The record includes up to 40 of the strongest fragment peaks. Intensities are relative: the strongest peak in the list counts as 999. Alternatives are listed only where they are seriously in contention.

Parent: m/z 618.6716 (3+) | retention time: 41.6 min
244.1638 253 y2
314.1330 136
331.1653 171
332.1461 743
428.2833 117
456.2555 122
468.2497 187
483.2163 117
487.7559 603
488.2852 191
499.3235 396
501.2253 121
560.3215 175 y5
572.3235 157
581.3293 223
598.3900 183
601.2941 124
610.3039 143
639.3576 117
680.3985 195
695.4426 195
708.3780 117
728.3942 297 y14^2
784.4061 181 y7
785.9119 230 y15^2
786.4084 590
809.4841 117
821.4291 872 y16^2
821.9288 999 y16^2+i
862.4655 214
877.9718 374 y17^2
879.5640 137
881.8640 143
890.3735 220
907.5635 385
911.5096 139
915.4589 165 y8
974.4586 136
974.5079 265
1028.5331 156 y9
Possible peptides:
- VLADGGSLIIMSHMGKPK	0.99
PTMs: none; Mass error: +1.4 ppm; Neutral mass: 1852.993 Da; Stretches of unproven order: G5-I9, S12-H13, M14-K16, P17-K18

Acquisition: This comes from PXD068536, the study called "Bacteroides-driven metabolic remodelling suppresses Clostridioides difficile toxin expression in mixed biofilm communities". The biological material was derived from Phocaeicola dorei CL02T00C15. Digestion was done with trypsin. Mass spectrometer: timsTOF Pro.